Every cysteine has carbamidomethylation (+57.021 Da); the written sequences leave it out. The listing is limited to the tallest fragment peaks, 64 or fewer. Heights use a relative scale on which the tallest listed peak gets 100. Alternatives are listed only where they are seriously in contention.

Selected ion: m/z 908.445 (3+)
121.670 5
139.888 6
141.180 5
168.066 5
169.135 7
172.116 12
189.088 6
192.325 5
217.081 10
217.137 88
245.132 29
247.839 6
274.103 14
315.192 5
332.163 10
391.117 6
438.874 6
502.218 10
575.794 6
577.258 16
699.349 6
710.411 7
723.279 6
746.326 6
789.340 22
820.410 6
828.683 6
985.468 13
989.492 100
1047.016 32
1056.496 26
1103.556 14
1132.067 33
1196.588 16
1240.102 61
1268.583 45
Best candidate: MISEGLDPELLEKPDAPVPN(+0.98)GESER [0.90]
Modified residues: deamidation on N20; Bond coverage: 11 of 24; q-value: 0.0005; Source protein: WASH complex subunit 3 (Washc3, Q9CR27); Protein positions: 156-180; Species: Mus musculus; Observed mass: 2722.313 Da; Order not fixed by the main ion series: M1-I2, P8-K13, P14-D15, P17-V18, P19-N20, G21-R25
Peak annotations: y5 (577.258), y7 +PN(+0.98) (789.340), y9 +PV (985.468), y10 +A (1056.496), y12 +PD (1268.583), y18++ (989.492), y19++ +D (1047.016), y20++ +L (1103.556), y21++ +G (1132.067), y22++ +E (1196.588), y23++ +S (1240.102), b2 +MI (245.132), b3 +S (332.163), b7 (746.326), y4-H2O (502.218), a2 (217.137), internal-SE-CO (189.088), internal-SE (217.081), internal-SEG (274.103), internal-PELLEK (710.411)

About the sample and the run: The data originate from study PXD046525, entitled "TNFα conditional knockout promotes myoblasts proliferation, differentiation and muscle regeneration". The sample comes from Mus musculus. Experimental condition: material: primary myoblasts; genotype: floxed control (Tnf flox); time: 2 days differentiation; extract: cytoplasmic protein fraction. Digestion enzyme: trypsin. The measurements used Orbitrap Exploris 480 as the mass spectrometer and HCD for fragmentation.